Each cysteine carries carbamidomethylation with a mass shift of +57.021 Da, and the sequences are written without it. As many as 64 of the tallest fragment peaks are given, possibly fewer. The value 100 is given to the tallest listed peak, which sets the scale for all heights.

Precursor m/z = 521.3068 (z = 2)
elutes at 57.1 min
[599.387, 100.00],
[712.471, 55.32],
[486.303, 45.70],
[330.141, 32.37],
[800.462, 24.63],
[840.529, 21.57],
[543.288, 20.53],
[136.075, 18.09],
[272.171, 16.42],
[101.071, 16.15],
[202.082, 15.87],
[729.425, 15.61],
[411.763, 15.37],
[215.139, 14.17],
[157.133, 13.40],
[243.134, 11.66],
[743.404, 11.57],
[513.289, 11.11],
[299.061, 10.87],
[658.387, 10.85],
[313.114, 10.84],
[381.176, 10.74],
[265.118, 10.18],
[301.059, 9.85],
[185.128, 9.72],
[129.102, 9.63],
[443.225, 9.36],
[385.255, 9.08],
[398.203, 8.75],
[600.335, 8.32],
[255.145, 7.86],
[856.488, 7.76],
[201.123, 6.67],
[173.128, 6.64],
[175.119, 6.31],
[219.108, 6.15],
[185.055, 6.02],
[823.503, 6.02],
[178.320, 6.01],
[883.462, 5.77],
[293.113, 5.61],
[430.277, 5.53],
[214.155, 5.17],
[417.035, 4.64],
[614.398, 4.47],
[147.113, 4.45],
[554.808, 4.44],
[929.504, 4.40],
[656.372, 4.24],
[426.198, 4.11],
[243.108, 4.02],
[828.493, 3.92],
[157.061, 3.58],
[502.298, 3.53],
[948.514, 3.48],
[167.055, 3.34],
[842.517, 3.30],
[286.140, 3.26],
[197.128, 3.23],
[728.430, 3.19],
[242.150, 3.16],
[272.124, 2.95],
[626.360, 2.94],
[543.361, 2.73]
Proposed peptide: SNQIITLPR
How sure: more likely than not
Could also be: SNQLITLPR - less likely
These differ only by I and L, which have the same mass.
Observed mass: 1040.599 Da
Peak labels (top candidate):
m/z 101.071: immonium Q
m/z 175.119: y1
m/z 185.055: b2-NH3
m/z 197.128: int IT-H2O
m/z 202.082: b2
m/z 214.155: int QI-CO
m/z 215.139: int IT
m/z 242.150: int QI
m/z 243.108: int NQ
m/z 255.145: y2-NH3
m/z 272.171: y2
m/z 313.114: b3-NH3
m/z 330.141: b3
m/z 385.255: y3
m/z 411.763: y7-H2O++
m/z 426.198: b4-NH3
m/z 443.225: b4
m/z 486.303: y4
m/z 599.387: y5
m/z 712.471: y6
m/z 823.503: y7-NH3
m/z 840.529: y7
Likely interfering peptide: ALLSLPNNAK, charge 2, m/z 520.81; its peaks: y1 147.113, b2 185.128, y5 543.288, y6 656.372, y7 743.404, y8 856.488

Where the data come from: Sample details: organism: Homo sapiens; method: Orbitrap Fusion Lumos, trypsin digest, EThcD. Enzyme: trypsin. Fragmentation was done with HCD.